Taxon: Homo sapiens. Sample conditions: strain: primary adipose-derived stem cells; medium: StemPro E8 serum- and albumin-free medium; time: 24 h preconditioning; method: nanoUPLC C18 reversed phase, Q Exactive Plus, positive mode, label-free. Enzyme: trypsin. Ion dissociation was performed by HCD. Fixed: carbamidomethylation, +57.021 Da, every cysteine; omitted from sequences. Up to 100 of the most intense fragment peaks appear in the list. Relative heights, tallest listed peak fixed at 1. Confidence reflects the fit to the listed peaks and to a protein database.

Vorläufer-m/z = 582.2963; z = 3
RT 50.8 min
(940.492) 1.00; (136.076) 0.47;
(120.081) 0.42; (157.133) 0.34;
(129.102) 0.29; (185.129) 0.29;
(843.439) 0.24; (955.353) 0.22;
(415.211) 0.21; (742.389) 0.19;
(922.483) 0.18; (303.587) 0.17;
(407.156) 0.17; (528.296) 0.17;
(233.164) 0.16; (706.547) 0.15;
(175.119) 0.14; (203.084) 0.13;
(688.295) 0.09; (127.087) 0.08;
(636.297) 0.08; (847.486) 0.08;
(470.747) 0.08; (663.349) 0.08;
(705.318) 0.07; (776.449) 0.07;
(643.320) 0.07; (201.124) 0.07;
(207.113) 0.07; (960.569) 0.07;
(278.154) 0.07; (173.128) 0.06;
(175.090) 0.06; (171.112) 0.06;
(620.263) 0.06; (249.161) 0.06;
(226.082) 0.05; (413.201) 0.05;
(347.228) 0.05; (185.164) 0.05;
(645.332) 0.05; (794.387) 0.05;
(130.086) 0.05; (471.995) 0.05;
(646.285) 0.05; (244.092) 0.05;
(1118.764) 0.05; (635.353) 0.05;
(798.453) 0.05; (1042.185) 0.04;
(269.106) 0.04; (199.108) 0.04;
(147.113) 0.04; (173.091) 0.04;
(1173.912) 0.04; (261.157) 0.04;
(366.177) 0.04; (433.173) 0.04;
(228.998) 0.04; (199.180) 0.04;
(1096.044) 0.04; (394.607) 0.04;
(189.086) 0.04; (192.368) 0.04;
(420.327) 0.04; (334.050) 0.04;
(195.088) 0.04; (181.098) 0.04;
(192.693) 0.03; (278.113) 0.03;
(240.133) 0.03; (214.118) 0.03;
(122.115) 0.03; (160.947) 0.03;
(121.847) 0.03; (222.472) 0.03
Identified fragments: 147.113 is y1, 278.154 is y2, 415.211 is y3, 528.296 is y4, 643.320 is y5, 742.389 is y6, 843.439 is y7, 940.492 is y8, 470.747 is y8++, 185.129 is b2, 705.318 is b7, 129.102 is y1-H2O, 130.086 is y1-NH3, 922.483 is y8-H2O, 688.295 is b7-NH3, 157.133 is a2, 171.112 is int PT-CO, 173.128 is int TV-CO, 181.098 is int PT-H2O, 199.108 is int PT, 201.124 is int TV, 214.118 is int NV, 226.082 is int EN-H2O, 244.092 is int EN, 269.106 is int HM, 278.113 is int GGY, 366.177 is int DIH, 407.156 is int YEN, 413.201 is int PTVD, 663.349 is int PTVDIH, 136.076 is imm(Y)
Sequences that fit:
#1 LAGGYENVPTVDIHMK selected as M+1 (high, 90%)
Calculated monoisotopic mass: 1742.8662 Da
Share of listed intensity explained: 59%
Residues the ladder does not order: L1-A2, G3-N7